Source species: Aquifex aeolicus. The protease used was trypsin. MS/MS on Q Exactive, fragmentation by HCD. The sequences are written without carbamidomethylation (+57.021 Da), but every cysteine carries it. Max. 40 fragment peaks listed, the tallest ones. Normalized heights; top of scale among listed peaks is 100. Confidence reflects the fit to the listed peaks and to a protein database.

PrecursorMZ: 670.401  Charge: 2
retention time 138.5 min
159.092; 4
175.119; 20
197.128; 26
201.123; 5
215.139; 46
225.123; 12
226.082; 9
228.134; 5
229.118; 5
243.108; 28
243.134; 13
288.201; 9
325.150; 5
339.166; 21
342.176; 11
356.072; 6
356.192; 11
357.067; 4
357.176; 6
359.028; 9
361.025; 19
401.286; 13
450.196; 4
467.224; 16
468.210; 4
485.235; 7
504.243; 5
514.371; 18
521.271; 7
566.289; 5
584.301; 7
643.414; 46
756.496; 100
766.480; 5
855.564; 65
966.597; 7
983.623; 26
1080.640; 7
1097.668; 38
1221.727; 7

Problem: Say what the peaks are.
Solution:
- 175.119: y1
- 215.139: a2
- 225.123: b2-18
- 228.134: internal IN
- 243.108: internal NQ
- 243.134: b2
- 288.201: y2
- 339.166: b3-18
- 342.176: internal NQV
- 356.192: internal INQ
- 357.176: b3
- 401.286: y3
- 467.224: b4-18
- 468.210: b4-17
- 485.235: b4
- 514.371: y4
- 566.289: b5-18
- 584.301: b5
- 643.414: y5
- 756.496: y6
- 855.564: y7
- 966.597: y8-17
- 983.623: y8
- 1080.640: y9-17
- 1097.668: y9

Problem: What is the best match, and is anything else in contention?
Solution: EINQVIEILLR
Posterior probability: 0.99

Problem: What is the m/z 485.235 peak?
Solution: The annotation at m/z 485.235 is b4, which stands for the first 4 residues (EINQ), charge 1+.

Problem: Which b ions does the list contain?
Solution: b2, b3, b4 and b5.

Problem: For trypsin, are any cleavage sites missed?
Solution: The peptide contains none.